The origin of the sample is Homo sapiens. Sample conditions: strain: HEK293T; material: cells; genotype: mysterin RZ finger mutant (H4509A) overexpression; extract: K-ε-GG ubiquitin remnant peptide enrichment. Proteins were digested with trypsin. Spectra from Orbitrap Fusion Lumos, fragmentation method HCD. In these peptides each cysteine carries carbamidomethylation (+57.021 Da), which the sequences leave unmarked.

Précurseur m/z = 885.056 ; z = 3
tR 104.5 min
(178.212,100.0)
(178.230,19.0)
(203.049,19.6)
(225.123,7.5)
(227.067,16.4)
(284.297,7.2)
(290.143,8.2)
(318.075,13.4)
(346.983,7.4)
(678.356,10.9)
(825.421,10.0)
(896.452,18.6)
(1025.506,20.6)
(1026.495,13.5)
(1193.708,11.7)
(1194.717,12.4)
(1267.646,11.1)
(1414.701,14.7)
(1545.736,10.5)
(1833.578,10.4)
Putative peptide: [Acetyl]-CDFTEDQTAEFK[GG]EAFQLFDR
Confidence: 90%
Not ruled out: none close
PTMs: acetylation on the N-terminus and a diglycine remnant of ubiquitin on K12 | Chemical formula: C116H165N29O41S | Monoisotopic mass: 2652.1438 Da | Cleavages seen: 9 of 19 | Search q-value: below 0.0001 | Protein match: Myosin light polypeptide 6 (MYL6, P60660) | Organism: Homo sapiens | Observed mass: 2652.146 Da | Residues whose order the peaks leave open: F3-E10, Q16-F18, D19-R20
Fragment annotation:
- 203.049: b1
- 290.143: y2
- 318.075: b2
- 678.356: y5
- 825.421: y6
- 896.452: y7
- 1025.506: y8
- 1267.646: y9
- 1414.701: y10